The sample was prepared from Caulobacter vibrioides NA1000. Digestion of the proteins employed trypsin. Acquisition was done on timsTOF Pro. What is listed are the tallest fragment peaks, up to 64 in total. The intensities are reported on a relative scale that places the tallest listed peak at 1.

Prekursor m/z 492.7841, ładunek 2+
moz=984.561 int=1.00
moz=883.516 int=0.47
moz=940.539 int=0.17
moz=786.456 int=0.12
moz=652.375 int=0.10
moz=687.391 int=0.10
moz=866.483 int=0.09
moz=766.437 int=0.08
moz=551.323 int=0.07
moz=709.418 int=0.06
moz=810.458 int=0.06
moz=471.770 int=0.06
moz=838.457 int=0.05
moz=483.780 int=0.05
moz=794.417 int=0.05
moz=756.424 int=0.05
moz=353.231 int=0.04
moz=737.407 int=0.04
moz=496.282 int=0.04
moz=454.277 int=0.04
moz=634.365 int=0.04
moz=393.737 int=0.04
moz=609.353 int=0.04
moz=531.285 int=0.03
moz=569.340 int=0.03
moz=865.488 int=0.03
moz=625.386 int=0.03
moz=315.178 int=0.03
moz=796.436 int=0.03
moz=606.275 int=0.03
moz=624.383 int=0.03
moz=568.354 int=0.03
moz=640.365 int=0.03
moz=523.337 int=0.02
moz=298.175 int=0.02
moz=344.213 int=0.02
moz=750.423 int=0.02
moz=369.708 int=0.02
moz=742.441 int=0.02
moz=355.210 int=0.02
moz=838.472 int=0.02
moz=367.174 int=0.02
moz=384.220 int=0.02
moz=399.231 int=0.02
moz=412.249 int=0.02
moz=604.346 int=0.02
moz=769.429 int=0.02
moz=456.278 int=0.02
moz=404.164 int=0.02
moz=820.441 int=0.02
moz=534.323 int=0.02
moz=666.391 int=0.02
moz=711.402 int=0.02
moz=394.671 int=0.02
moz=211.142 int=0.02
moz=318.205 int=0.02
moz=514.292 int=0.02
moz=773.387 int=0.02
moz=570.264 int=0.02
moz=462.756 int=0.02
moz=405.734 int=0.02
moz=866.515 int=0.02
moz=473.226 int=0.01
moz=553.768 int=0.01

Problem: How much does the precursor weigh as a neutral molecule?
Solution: The calculation (m/z − 1.00728) × 2 returns 983.554 Da.

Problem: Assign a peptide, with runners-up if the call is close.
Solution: TPVRPTWK (confident, 99%)

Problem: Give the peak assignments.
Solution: y4 (531.285) | y5 (687.391) | y6 (786.456) | y6^2+ (393.737) | y7 (883.516) | b3 (298.175) | b4 (454.277) | b5 (551.323) | b6 (652.375) | b7 (838.457) | y2-H2O (315.178) | y6-NH3 (769.429) | y7-H2O (865.488) | y7-NH3 (866.483) | b6-H2O (634.365) | b7-H2O (820.441) | a5 (523.337) | a6 (624.383) | a7 (810.458) | precursor-H2O^2+ (483.780) | precursor (984.561) | int PVR (353.231) | int RPT (355.210) | int PVRPTW (737.407)

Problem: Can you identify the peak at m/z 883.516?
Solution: That's y7 at m/z 883.516, in other words the last 7 residues (PVRPTWK), charge 1+.

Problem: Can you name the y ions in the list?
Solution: y4, y5, y6 and y7.